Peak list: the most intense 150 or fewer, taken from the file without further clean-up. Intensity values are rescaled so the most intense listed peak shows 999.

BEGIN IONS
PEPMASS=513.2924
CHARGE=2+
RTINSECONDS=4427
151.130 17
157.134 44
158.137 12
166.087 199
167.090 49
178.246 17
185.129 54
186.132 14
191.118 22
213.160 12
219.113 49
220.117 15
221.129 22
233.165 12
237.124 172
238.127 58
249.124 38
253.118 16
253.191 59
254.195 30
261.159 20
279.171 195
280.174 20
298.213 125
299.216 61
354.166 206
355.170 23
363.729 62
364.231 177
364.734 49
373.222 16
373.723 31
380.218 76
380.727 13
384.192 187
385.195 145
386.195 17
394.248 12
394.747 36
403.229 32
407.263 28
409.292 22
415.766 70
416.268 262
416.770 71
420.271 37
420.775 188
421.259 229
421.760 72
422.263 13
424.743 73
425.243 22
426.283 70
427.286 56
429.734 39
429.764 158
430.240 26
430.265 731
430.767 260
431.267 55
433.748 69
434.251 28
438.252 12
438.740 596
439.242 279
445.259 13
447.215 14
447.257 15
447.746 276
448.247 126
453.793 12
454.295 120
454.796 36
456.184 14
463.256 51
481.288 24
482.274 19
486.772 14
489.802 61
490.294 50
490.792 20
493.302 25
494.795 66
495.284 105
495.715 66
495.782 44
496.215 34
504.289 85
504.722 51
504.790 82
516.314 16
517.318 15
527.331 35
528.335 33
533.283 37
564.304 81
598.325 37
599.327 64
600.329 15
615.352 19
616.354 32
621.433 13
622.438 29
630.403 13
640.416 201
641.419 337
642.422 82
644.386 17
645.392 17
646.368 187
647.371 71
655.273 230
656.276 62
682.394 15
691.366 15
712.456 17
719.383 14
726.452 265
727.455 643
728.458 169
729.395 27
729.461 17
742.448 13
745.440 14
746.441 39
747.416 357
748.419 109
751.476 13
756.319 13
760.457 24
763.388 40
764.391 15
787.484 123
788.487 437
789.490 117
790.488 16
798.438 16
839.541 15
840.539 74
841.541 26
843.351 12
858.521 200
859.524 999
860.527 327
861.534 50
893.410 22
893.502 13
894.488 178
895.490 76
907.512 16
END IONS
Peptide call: ARASFLTFL
ID confidence: confident
Elemental formula: C49H76N12O12 | Explained intensity: 21% | Bond coverage: 5 of 8 | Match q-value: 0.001 | From protein: Solute carrier family 12 member 9 (SLC12A9, Q9BXP2) | Location: 190-198 | Species: Homo sapiens
Fragment matches:
- 438.740: b8-H2O^2
- 747.416: b7
- 439.242: b8-H2O^2+i
- 447.746: b8^2
- 279.171: y2
- 646.368: b6
- 894.488: b8
- 448.247: b8^2+i
- 748.419: b7+i
- 504.289: p-H2O^2
- 504.790: p-H2O^2+i
- 380.218: y3
- 895.490: b8+i
- 647.371: b6+i
- 533.283: b5
- 493.302: y4
- 280.174: y2+i
- 261.159: y2-H2O
- 798.438: y7
Another precursor seems to contribute: GRIVTIFAF, charge 2, m/z 512.30; its peaks: y1 166.087, y2 237.124, y3 384.192, b4 426.283, b5 527.331, y5 598.325, b6 640.416, b7 787.484, b8 858.521

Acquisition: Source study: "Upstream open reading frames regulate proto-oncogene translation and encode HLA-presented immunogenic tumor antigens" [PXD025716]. The material is from Homo sapiens. Sample details: material: CD34-enriched hematopoietic progenitor cells from mobilized blood; clinical group: benign (no hematological malignancy); extract: HLA class I peptides (W6/32 immunoaffinity); method: nano-LC-MS/MS, Orbitrap Fusion Lumos, CID, positive. Prep note: protease digestion skipped. Fragmentation was carried out by CID.